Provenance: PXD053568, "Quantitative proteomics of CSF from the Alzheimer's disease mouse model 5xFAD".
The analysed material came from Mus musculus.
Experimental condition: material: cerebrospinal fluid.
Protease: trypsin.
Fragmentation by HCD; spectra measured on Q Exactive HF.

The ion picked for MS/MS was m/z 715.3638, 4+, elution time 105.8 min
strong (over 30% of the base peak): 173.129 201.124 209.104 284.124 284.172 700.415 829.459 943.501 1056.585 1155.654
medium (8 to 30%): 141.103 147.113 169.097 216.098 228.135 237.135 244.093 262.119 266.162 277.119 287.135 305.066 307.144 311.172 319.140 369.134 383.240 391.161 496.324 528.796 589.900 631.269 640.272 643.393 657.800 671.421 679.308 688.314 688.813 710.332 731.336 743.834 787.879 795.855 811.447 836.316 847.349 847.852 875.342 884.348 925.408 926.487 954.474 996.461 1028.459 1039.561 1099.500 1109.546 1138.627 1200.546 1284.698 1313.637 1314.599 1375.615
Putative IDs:
1. ISQAC(cam)ELHVAGFNFEVLNEGFLVHK	99%
PTMs: carbamidomethylation on C5 | Molecular formula: C130H196N34O37S | Monoisotopic mass: 2857.4221 Da | Error: +1.4 ppm | Intensity explained: 64% | Bonds covered: 14 of 24 | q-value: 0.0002 | Source protein: Beta-1,4-glucuronyltransferase 1 (B4gat1, Q8BWP8) | Position in protein: 350-374 | Protein's organism: Mus musculus | Order not shown by the fragments: I1-S2, Q3-A10, G11-F12, N13-F14
Ions assigned: 147.113: y1, 173.129: a2, 201.124: b2, 216.098: SQ internal, 228.135: LN internal, 237.135: HV internal, 244.093: NE internal, 262.119: FN internal, 266.162: y2-H2O, 277.119: FE internal, 284.172: y2, 287.135: SQA internal, 311.172: b3-H2O, 319.140: GFN internal, 383.240: y3, 391.161: NFE internal, 496.324: y4, 528.796: y9 2+, 643.393: y5, 700.415: y6, 787.879: b14 2+, 811.447: y7-H2O, 829.459: y7, 943.501: y8, 1039.561: y9-NH3, 1056.585: y9, 1109.546: b10, 1138.627: y10-NH3, 1155.654: y10, 1284.698: y11, 1313.637: b12